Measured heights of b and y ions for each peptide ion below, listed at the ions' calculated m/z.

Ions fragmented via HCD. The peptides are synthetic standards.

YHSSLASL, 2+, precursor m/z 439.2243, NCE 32
	(110.07, 36) imm(H)
	(132.10, 100) y1
	(219.13, 92) y2
	(301.13, 76) b2
	(373.68, 2) b7++
	(388.16, 20) b3
	(475.19, 18) b4
	(588.28, 30) b5
	(659.31, 38) b6
	(746.35, 18) b7

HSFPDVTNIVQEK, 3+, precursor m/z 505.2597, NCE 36
	(147.11, 11) y1
	(225.10, 49) b2
	(235.11, 7) b4++
	(276.16, 25) y2
	(292.63, 2) b5++
	(308.69, 1) y5++
	(342.16, 7) b6++
	(372.17, 69) b3
	(392.68, 3) b7++
	(404.21, 27) y3
	(503.28, 69) y4
	(584.25, 100) b5
	(616.37, 24) y5
	(683.31, 23) b6
	(730.41, 28) y6
	(784.36, 3) b7
	(831.46, 13) y7
	(898.41, 10) b8

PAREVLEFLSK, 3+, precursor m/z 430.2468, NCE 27
	(147.11, 28) y1
	(163.10, 2) b3++
	(169.10, 2) b2
	(227.62, 27) b4++
	(234.14, 77) y2
	(247.65, 9) y4++
	(277.16, 59) b5++
	(325.20, 5) b3
	(333.70, 31) b6++
	(347.23, 32) y3
	(368.72, 6) y6++
	(398.22, 47) b7++
	(454.24, 19) b4
	(471.76, 26) b8++
	(494.30, 63) y4
	(528.30, 3) b9++
	(553.31, 84) b5
	(560.82, 13) y9++
	(571.81, 3) b10++
	(596.34, 100) y10++
	(623.34, 67) y5
	(666.39, 31) b6
	(736.42, 19) y6
	(795.44, 36) b7
	(835.49, 1) y7
	(942.50, 24) b8
	(1055.59, 1) b9

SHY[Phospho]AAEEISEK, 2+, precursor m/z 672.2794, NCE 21
	(147.11, 9) y1
	(225.10, 90) b2
	(363.19, 33) y3
	(468.13, 33) b3
	(476.27, 26) y4
	(539.16, 7) b4
	(605.31, 14) y5
	(610.20, 9) b5
	(628.76, 26) y10++
	(734.36, 8) y6
	(739.24, 18) b6
	(805.39, 15) y7
	(868.29, 28) b7
	(876.43, 37) y8
	(981.37, 27) b8
	(1068.40, 6) b9
	(1119.46, 100) y9
	(1197.45, 21) b10

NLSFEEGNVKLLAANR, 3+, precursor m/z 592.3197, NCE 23
	(175.12, 3) y1
	(272.66, 6) y5++
	(289.16, 8) y2
	(329.21, 5) y6++
	(360.20, 40) y3
	(431.24, 100) y4
	(499.81, 11) y9++
	(544.32, 76) y5
	(559.78, 16) b10++
	(616.32, 15) b11++
	(657.40, 68) y6
	(672.86, 12) b12++
	(708.38, 6) b13++
	(774.41, 6) y14++
	(777.34, 8) b7
	(1118.55, 9) b10
	(1231.63, 10) b11

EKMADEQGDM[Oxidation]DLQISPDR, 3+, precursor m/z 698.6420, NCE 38
	(175.12, 62) y1
	(194.10, 4) y3++
	(237.62, 1) y4++
	(258.14, 8) b2
	(290.15, 5) y2
	(387.20, 40) y3
	(389.19, 12) b3
	(460.22, 7) b4
	(474.23, 100) y4
	(575.25, 9) b5
	(587.31, 90) y5
	(704.29, 3) b6
	(715.37, 73) y6
	(828.46, 13) y7
	(832.35, 5) b7
	(943.48, 13) y8
	(1004.40, 6) b9
	(1266.46, 7) b11